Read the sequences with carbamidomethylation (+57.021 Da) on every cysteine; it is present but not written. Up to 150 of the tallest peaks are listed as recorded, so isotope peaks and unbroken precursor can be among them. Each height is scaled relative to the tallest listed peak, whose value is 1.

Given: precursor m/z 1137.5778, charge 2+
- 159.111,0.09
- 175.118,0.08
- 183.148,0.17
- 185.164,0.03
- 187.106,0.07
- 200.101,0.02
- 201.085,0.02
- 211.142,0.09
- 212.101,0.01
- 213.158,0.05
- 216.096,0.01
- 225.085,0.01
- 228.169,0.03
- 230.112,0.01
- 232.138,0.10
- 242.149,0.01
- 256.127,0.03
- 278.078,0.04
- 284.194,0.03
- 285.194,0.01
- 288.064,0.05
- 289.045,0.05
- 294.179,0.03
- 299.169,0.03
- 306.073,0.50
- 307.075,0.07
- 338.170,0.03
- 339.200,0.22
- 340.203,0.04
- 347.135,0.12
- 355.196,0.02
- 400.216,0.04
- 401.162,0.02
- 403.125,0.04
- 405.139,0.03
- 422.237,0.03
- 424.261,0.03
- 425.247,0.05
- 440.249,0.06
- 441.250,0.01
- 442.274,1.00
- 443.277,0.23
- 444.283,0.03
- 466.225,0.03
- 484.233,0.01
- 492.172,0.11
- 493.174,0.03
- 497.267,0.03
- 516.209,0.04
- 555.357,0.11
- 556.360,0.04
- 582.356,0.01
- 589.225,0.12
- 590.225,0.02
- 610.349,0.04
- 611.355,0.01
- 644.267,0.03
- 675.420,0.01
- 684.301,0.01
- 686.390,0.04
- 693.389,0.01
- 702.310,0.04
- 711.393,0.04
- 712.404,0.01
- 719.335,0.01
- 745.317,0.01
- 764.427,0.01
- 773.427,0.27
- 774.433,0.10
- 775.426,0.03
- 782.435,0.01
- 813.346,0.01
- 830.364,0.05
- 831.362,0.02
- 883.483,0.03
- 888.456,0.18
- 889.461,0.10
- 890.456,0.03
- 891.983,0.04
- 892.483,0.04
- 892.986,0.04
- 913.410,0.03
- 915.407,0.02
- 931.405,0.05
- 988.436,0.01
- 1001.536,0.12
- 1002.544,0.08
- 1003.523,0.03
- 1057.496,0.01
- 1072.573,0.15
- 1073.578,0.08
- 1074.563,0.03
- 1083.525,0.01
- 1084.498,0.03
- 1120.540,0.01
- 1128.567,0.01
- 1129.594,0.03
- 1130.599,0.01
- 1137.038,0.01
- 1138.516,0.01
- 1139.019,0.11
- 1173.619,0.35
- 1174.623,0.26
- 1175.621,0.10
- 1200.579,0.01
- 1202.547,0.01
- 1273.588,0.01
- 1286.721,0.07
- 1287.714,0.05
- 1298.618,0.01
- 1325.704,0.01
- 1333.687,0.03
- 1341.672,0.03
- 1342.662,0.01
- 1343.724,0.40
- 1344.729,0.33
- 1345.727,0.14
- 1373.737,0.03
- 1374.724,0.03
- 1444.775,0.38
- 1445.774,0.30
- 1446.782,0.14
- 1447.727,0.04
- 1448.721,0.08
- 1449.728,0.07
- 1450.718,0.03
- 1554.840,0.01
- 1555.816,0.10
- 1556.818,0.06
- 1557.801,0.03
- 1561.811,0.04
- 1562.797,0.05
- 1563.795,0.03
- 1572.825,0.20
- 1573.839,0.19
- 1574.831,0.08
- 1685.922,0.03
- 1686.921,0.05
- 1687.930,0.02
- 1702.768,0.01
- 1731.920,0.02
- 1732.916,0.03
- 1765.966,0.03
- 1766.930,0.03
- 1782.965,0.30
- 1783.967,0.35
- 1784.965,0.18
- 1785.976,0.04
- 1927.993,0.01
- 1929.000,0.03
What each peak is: none
Sequence: none found
Observed mass: 2273.141 Da

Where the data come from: The peptides result from digestion with trypsin. Spectra were acquired by HCD fragmentation; the instrument was Q Exactive.